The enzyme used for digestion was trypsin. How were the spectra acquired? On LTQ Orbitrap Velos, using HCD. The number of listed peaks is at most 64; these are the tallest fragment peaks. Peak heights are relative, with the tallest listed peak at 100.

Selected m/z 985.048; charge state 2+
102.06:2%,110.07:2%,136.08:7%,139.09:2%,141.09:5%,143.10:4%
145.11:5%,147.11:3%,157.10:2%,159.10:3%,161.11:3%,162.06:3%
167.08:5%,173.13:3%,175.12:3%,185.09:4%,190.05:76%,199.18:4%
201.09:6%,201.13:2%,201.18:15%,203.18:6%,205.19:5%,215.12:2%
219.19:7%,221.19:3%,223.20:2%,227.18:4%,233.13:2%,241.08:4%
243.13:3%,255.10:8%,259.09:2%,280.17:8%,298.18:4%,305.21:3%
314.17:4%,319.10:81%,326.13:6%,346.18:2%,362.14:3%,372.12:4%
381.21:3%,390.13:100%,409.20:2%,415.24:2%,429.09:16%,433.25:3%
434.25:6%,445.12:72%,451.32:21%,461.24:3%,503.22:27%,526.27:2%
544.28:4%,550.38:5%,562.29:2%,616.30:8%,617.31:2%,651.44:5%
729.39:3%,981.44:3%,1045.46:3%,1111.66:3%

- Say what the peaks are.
  451.32 -> y(1) +K(itraq8), 550.38 -> y(2) +V, 651.44 -> y(3) +T, 1111.66 -> y(7), 190.05 -> b(1) +(ac)-M(ox), 319.10 -> b(2) +E, 390.13 -> b(3) +A, 503.22 -> b(4) +L, 616.30 -> b(5) +I, 729.39 -> b(6) +L, 255.10 -> b(2)-CH4SO, 326.13 -> b(3)-CH4SO, 372.12 -> b(3)-H2O, 162.06 -> a(1), 362.14 -> a(3), 157.10 -> int(PS-CO), 167.08 -> int(PS-H2O), 173.13 -> int(SL-CO), 185.09 -> int(PS), 199.18 -> int(LI-CO), 201.09 -> int(EA), 201.13 -> int(SL), 227.18 -> int(LI), 243.13 -> int(LE), 280.17 -> int(PSL-H2O), 298.18 -> int(PSL), 314.17 -> int(EAL), 461.24 -> int(PSLY), 562.29 -> int(PSLYT), 102.06 -> Imm-E, 136.08 -> Imm-Y, 305.21 -> tag ion, 617.31 -> b(5) isotope

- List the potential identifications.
  (ac)-M(ox)EALILEPSLYTVK(itraq8) - secure

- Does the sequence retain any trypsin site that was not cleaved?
  No site was missed.

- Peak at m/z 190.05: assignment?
  The signal at m/z 190.05 is annotated b(1): the first residue (M), charge 1+.

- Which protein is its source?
  Coatomer subunit zeta (Copz1, A0A8I6A7F9, Rattus norvegicus), residues 1 to 14.

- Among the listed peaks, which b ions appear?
  b1, b2, b3, b4, b5 and b6.